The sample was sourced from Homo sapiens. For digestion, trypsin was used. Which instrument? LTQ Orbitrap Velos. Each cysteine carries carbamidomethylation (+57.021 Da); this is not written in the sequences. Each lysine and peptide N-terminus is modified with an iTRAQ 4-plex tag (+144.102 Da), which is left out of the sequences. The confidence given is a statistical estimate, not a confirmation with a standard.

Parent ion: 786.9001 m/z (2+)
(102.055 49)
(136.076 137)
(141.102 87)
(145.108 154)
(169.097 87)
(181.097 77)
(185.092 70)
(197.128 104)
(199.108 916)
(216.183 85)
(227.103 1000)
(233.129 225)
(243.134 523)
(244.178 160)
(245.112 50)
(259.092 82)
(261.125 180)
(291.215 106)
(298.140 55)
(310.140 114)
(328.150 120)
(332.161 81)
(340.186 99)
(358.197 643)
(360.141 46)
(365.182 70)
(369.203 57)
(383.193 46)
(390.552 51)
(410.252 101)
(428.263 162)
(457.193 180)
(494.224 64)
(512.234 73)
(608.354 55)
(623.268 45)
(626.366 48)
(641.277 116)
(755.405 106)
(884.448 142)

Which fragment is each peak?
y3 +PEL	358.20
b1 +V	244.18
b3 +PS	428.26
b5 +PT	626.37
b6 +E	755.41
b7 +E	884.45
y2-H2O	243.13
y3-H2O	340.19
b3-H2O	410.25
b5-H2O	608.35
a1	216.18
internal APE	298.14
internal PTE-H2O	310.14
internal PTE	328.15
internal PYA	332.16
internal TEE	360.14
internal PSPT	383.19
internal PTEE	457.19
internal PSPTE	512.23
internal PSPTEE	641.28
imm E	102.06
imm Y	136.08
intact tag	145.11

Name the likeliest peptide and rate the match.
VPSPTEEPYAPEL, 99%

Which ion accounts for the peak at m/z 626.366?
m/z 626.366 = b5; the first 5 residues (VPSPT), charge 1+.

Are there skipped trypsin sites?
No missed cleavages.

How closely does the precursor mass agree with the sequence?
Error in ppm: +1.0 (calculated m/z 786.8993).